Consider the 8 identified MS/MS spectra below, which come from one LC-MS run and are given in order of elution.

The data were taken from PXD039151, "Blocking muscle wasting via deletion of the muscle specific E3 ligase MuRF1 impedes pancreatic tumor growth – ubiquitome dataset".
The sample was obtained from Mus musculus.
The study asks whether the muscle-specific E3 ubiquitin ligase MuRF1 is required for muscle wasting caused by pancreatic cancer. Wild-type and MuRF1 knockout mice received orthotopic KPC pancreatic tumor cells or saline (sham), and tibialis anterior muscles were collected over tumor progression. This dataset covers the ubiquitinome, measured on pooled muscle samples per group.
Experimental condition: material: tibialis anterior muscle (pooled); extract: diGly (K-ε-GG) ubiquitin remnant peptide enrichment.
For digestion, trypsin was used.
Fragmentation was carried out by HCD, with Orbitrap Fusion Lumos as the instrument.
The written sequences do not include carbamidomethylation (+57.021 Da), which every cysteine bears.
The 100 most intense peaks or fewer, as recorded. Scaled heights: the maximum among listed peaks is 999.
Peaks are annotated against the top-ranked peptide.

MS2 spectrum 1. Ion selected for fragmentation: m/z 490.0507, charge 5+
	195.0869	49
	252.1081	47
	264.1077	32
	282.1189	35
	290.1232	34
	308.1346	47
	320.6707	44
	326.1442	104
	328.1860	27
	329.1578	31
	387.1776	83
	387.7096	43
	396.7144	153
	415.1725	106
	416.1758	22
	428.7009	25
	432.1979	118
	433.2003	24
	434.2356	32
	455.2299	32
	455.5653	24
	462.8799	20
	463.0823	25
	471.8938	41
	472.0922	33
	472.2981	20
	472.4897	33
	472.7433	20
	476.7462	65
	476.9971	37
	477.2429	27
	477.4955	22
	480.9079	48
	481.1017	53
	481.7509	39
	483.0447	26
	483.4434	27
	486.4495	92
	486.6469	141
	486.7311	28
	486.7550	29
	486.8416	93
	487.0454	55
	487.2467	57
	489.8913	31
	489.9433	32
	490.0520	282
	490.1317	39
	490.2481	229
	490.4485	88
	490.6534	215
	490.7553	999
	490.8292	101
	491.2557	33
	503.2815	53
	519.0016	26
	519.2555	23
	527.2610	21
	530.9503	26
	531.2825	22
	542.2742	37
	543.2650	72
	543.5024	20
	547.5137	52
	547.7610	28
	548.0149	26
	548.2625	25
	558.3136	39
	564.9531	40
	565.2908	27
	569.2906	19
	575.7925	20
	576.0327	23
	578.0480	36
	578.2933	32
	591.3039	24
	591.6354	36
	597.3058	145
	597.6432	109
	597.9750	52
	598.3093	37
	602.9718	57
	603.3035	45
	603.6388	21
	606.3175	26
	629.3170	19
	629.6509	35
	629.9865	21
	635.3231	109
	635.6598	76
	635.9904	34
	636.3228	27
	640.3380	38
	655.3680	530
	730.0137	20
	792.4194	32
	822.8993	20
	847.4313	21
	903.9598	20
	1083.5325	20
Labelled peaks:
ion	m/z
b2	195.0869
b3	252.1081
y5^2	320.6707
a4	387.1776
b4	415.1725
b4 13C	416.1758
b8^2	428.7009
y7^2	434.2356
b11^3	455.2299
b11^3 13C	455.5653
prec-H2O^5	486.4495
prec-NH3^5	486.6469
prec^5	490.0520
prec^5 13C	490.2481
prec^5 13C2	490.4485
prec^5 13C3	490.6534
y4	503.2815
b13^3	527.2610
y12^3	530.9503
y12^3 13C	531.2825
y9^2	542.2742
b5	543.2650
b14^3	564.9531
b14^3 13C	565.2908
y13^3	569.2906
y10-H2O^2	597.3058
b15^3	602.9718
b15^3 13C	603.3035
b15^3 13C2	603.6388
y10^2	606.3175
y15^3	635.3231
y15^3 13C	635.6598
y15^3 13C2	635.9904
y15^3 13C3	636.3228
y5	640.3380
b15^2	903.9598
y9	1083.5325
Call: HGGYKPTDK[+114.0429]HKTDLNHENLK
Confidence: 0.90
Could also be: HGGYKPTDKHK[+114.0429]TDLNHENLK, 0.05
The fragments leave the site open.
Modified residues: a diglycine remnant of ubiquitin on K9
Explained intensity: 38%
Bonds covered: 12 of 19
Measured neutral mass: 2445.217 Da
Order not shown by the fragments: H1-G2, P6-T7, K9-H10, T12-D13, E17-K20
Probably mixed in: STHPHFVR, charge 2, m/z 490.76; its peaks: b3 326.1442, y4 558.3136, y5 655.3680, y6 792.4194

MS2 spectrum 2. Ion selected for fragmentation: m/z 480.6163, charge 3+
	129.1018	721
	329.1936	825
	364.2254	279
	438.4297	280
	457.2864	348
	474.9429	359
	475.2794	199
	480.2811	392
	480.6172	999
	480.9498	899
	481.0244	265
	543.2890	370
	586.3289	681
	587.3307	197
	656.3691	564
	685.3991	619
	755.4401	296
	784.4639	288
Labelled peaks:
ion	m/z
y3	329.1936
y4	457.2864
prec-NH3^3	474.9429
prec-NH3^3 13C	475.2794
prec^3	480.6172
prec^3 13C	480.9498
b4	543.2890
y5	586.3289
y5 13C	587.3307
b5	656.3691
y6	685.3991
b6	755.4401
y7	784.4639
Call: KDGK[+114.0429]IVVEKPGR
Confidence: 0.98
Could also be: n/a
Modified residues: a diglycine remnant of ubiquitin on K4
Explained intensity: 77%
Bonds covered: 6 of 11
Measured neutral mass: 1438.827 Da
Order not shown by the fragments: K1-K4, P10-R12

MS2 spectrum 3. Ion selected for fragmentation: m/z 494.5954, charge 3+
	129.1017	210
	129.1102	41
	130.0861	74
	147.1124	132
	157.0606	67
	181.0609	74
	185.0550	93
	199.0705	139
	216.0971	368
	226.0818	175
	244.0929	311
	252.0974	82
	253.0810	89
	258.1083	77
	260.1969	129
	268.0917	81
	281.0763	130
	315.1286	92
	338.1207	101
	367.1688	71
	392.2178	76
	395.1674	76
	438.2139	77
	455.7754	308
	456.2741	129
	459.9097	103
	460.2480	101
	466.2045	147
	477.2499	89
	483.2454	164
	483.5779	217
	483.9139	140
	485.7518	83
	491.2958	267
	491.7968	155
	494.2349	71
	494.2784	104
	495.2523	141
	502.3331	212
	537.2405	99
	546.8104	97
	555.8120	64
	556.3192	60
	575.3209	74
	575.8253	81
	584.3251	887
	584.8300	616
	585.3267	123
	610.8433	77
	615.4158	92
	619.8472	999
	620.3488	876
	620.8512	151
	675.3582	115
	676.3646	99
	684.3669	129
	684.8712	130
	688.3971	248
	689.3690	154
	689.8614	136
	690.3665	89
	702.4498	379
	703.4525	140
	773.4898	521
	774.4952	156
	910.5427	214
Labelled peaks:
ion	m/z
y1-H2O	129.1017
y1-NH3	130.0861
y1	147.1124
a2	216.0971
b2-H2O	226.0818
b2	244.0929
int EAG	258.1083
y2	260.1969
b3	315.1286
int AHAS	367.1688
int GEAH	395.1674
y7^2	455.7754
y7^2 13C	456.2741
y8^2	491.2958
y8^2 13C	491.7968
y3	502.3331
y9-H2O^2	546.8104
y9^2	555.8120
y10-H2O^2	575.3209
y10-H2O^2 13C	575.8253
y10^2	584.3251
y10^2 13C	584.8300
y10^2 13C2	585.3267
y11-H2O^2	610.8433
y4	615.4158
y11^2	619.8472
y11^2 13C	620.3488
y11^2 13C2	620.8512
y12-H2O^2	675.3582
y12^2	684.3669
y12^2 13C	684.8712
y5	702.4498
y5 13C	703.4525
y6	773.4898
y6 13C	774.4952
y7	910.5427
Call: NEAGEAHASIK[+114.0429]IK
Confidence: 0.99
Could also be: n/a
Modified residues: a diglycine remnant of ubiquitin on K11
Explained intensity: 73%
Bonds covered: 12 of 12
Measured neutral mass: 1480.764 Da
Order not shown by the fragments: none

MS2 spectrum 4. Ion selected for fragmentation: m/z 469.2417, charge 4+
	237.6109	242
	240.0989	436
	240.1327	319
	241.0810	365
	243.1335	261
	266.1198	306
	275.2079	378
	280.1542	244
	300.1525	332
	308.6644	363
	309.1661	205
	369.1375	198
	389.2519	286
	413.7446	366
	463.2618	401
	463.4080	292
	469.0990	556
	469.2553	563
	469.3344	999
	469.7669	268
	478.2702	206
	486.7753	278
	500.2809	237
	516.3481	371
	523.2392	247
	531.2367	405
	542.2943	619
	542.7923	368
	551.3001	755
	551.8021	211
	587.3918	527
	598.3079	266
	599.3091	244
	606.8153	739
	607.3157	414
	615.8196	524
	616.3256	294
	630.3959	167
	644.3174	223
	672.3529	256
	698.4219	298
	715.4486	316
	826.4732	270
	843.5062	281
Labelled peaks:
ion	m/z
int LE	243.1335
b3^2	266.1198
y2	275.2079
y7-NH3^2	413.7446
y8-NH3^2	478.2702
y8^2	486.7753
y4	516.3481
b3	531.2367
y9-H2O^2	542.2943
y9-H2O^2 13C	542.7923
y9^2	551.3001
y9^2 13C	551.8021
y5	587.3918
y10-H2O^2	606.8153
y10-H2O^2 13C	607.3157
y10^2	615.8196
a4	616.3256
b4	644.3174
y11^2	672.3529
y6-NH3	698.4219
y6	715.4486
y7-NH3	826.4732
y7	843.5062
Call: CK[+114.0429]QLEEEQQALQKK
Confidence: 0.99
Could also be: n/a
Modified residues: a diglycine remnant of ubiquitin on K2
Explained intensity: 55%
Bonds covered: 9 of 13
Measured neutral mass: 1872.938 Da
Order not shown by the fragments: C1-Q3, L11-Q12

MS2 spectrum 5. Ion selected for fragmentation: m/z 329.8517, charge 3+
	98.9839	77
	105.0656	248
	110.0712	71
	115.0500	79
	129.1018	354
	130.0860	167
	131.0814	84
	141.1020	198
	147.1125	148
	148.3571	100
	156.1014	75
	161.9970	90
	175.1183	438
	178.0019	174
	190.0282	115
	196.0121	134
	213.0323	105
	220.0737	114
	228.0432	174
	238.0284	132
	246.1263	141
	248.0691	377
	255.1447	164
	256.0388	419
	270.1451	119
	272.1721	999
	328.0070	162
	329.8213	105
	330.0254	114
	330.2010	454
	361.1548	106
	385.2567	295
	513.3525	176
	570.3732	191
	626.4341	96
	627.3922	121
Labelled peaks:
ion	m/z
y1	175.1183
a2	220.0737
b2	248.0691
y2-NH3	255.1447
y2	272.1721
b3	361.1548
y3	385.2567
y4	627.3922
Call: SCIK[+114.0429]IPR
Confidence: 0.99
Could also be: n/a
Modified residues: a diglycine remnant of ubiquitin on K4
Explained intensity: 37%
Bonds covered: 5 of 6
Measured neutral mass: 986.533 Da
Order not shown by the fragments: S1-C2

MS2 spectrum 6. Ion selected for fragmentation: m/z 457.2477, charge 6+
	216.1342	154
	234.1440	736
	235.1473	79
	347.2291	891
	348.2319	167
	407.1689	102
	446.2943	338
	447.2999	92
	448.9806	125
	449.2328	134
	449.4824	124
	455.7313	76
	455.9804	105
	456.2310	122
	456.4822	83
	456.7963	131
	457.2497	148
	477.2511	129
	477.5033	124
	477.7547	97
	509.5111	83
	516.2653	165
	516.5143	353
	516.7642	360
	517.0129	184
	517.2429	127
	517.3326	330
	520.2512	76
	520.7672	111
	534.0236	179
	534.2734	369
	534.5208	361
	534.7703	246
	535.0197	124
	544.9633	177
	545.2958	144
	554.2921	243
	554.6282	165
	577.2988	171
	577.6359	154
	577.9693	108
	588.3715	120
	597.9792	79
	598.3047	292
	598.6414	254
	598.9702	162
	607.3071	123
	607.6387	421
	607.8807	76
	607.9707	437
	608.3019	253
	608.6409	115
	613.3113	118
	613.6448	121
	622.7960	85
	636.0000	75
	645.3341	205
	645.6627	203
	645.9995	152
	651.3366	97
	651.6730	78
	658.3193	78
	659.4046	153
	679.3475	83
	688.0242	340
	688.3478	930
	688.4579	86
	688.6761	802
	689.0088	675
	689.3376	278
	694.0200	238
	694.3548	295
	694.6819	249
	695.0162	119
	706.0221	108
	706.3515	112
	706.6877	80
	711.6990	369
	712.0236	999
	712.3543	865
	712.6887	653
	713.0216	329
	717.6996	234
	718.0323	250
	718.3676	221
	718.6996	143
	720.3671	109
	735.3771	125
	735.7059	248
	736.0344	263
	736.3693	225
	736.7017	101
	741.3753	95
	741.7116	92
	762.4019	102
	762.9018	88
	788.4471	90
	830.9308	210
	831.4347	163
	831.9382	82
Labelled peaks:
ion	m/z
y2-H2O	216.1342
y2	234.1440
y2 13C	235.1473
y3	347.2291
y3 13C	348.2319
b4-NH3	407.1689
y4	446.2943
y4 13C	447.2999
prec^6	457.2497
y5	517.3326
b5-NH3	520.2512
y6	588.3715
b17^3	613.3113
b17^3 13C	613.6448
y7	659.4046
b19^3	694.0200
b19^3 13C	694.3548
b20^3	717.6996
b20^3 13C	718.0323
b20^3 13C2	718.3676
b20^3 13C3	718.6996
b7-NH3	720.3671
b21^3	741.3753
b21^3 13C	741.7116
b15-NH3^2	762.4019
b15-NH3^2 13C	762.9018
y8	788.4471
b16-NH3^2	830.9308
b16-NH3^2 13C	831.4347
b16-NH3^2 13C2	831.9382
Call: QGTHITVVAHSRPVGHCLEAAAVLSK
Confidence: 0.90
Could also be: n/a
Modified residues: only the fixed ones
Explained intensity: 27%
Bonds covered: 8 of 25
Measured neutral mass: 2737.443 Da
Order not shown by the fragments: Q1-C17, S25-K26

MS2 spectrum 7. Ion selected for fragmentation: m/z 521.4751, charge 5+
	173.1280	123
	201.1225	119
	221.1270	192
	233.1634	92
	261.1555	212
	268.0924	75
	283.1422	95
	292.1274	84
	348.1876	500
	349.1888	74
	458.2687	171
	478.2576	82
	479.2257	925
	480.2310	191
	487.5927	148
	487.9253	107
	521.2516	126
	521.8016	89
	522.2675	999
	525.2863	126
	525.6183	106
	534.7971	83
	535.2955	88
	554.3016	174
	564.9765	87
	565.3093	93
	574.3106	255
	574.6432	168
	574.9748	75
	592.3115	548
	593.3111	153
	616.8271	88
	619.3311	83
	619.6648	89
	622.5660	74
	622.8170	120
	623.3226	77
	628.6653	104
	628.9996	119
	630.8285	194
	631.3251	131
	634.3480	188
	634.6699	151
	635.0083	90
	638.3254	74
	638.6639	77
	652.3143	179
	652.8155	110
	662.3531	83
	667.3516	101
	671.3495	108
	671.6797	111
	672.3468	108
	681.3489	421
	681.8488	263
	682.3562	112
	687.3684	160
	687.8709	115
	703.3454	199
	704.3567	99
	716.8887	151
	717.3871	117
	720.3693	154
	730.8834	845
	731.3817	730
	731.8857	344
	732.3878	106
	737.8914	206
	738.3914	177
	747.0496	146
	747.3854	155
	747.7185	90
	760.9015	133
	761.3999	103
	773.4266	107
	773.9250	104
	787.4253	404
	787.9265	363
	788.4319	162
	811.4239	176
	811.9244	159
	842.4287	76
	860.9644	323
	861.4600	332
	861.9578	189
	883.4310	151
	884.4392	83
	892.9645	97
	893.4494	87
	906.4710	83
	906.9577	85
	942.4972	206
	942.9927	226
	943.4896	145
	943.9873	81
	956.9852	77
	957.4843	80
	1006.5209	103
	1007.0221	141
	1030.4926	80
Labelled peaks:
ion	m/z
a2	173.1280
b2	201.1225
y2	261.1555
int YQ	292.1274
b3	348.1876
b3 13C	349.1888
y4	479.2257
y4 13C	480.2310
b12^3	487.5927
b12^3 13C	487.9253
b13^3	525.2863
b13^3 13C	525.6183
b14^3	574.3106
b14^3 13C	574.6432
b14^3 13C2	574.9748
y5	592.3115
y5 13C	593.3111
b15^3	628.6653
b15^3 13C	628.9996
b11^2	662.3531
b16^3	671.3495
b16^3 13C	671.6797
y16^3	672.3468
y6-NH3	703.3454
y6	720.3693
b12^2	730.8834
b12^2 13C	731.3817
b12^2 13C2	731.8857
b12^2 13C3	732.3878
b13^2	787.4253
b13^2 13C	787.9265
b13^2 13C2	788.4319
b14^2	860.9644
b14^2 13C	861.4600
b14^2 13C2	861.9578
y7	883.4310
y7 13C	884.4392
b15^2	942.4972
b15^2 13C	942.9927
b15^2 13C2	943.4896
b15^2 13C3	943.9873
b16^2	1006.5209
b16^2 13C	1007.0221
y8	1030.4926
Call: VTFQLKAERSYHIFYQIMSNK
Confidence: 0.99
Could also be: n/a
Modified residues: none
Explained intensity: 56%
Bonds covered: 11 of 20
Measured neutral mass: 2602.339 Da
Order not shown by the fragments: V1-T2, Q4-L5, K6-Y11, M18-S19, N20-K21

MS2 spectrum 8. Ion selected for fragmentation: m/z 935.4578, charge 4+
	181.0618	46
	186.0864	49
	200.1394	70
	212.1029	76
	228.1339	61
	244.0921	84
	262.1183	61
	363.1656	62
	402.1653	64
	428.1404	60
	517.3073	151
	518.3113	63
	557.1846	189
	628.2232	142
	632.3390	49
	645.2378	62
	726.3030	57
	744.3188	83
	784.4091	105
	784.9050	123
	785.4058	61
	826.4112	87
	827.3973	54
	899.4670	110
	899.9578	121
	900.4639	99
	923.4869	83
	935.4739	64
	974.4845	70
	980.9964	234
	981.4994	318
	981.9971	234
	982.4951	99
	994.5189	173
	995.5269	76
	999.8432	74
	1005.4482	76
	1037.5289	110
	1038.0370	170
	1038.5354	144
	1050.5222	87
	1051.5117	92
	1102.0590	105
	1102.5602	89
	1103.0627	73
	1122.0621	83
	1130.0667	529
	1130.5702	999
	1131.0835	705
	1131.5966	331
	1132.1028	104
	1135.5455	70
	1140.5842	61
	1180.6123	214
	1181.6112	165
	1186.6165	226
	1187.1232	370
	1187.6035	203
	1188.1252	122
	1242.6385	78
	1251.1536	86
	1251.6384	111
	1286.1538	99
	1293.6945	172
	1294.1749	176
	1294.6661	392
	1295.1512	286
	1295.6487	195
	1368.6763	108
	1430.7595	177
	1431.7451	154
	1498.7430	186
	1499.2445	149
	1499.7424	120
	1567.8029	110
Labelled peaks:
ion	m/z
int AVG	228.1339
b2	244.0921
int GGF	262.1183
int FSQ	363.1656
b4-NH3	428.1404
y4	517.3073
y4 13C	518.3113
b5-NH3	557.1846
b6-NH3	628.2232
y5	632.3390
b6	645.2378
b7-H2O	726.3030
b7	744.3188
y12^2	784.4091
y12^2 13C	784.9050
y12^2 13C2	785.4058
y14^2	899.4670
y7	923.4869
y15^2	980.9964
y15^2 13C	981.4994
y15^2 13C2	981.9971
y15^2 13C3	982.4951
y8	994.5189
y8 13C	995.5269
y16^2	1037.5289
y16^2 13C	1038.0370
y16^2 13C2	1038.5354
y18^2	1130.0667
y18^2 13C	1130.5702
y9	1180.6123
y9 13C	1181.6112
y19^2	1186.6165
y19^2 13C	1187.1232
y10	1293.6945
y21^2	1294.1749
y21^2 13C	1294.6661
y11	1430.7595
y12	1567.8029
Call: QDSNEAVGGFFSQIGQLYMVHHLWAYKDLQTR
Confidence: 0.99
Could also be: n/a
Modified residues: none
Explained intensity: 59%
Bonds covered: 17 of 31
Measured neutral mass: 3737.802 Da
Order not shown by the fragments: Q1-D2, S3-A6, G8-F11, S12-Q13, G15-Q16, M19-V20, Y26-K27, L29-R32